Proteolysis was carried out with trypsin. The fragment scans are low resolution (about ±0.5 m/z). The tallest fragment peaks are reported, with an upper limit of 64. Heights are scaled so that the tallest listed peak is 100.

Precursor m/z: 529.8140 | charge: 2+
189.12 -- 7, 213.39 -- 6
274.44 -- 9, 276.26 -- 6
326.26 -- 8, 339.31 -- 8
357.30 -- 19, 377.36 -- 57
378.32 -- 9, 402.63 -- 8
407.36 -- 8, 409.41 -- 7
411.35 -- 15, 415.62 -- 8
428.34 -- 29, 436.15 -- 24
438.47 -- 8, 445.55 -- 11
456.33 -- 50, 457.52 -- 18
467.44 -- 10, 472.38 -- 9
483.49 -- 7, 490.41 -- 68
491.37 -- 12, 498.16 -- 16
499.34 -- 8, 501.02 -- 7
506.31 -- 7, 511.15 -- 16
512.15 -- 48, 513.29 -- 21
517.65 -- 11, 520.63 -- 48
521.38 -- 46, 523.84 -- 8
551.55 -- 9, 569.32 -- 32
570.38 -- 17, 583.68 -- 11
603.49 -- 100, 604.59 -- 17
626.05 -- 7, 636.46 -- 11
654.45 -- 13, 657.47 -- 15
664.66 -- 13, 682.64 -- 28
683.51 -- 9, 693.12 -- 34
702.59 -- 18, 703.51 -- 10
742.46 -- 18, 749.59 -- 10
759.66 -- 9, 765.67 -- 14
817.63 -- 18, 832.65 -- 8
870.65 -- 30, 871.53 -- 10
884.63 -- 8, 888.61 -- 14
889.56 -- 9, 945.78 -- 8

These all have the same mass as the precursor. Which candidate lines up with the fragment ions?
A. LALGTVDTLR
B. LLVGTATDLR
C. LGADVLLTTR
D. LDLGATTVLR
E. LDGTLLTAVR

Choose C, LGADVLLTTR. Matched b and y fragment ions: 4 for A, 4 for B, 14 for C, 3 for D and 4 for E.

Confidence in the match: firm, 99%
Matched peaks: 276.26 [y2], 339.31 [b4-H2O], 357.30 [b4], 377.36 [y3], 378.32 [y3 13C], 409.41 [y7^2], 428.34 [a5], 456.33 [b5], 457.52 [b5 13C], 472.38 [y4-H2O], 490.41 [y4], 491.37 [y4 13C], 520.63 [precursor-H2O^2], 569.32 [b6], 603.49 [y5], 604.59 [y5 13C], 682.64 [b7], 683.51 [b7 13C], 702.59 [y6], 703.51 [y6 13C], 817.63 [y7], 884.63 [b9], 888.61 [y8], 889.56 [y8 13C], 945.78 [y9]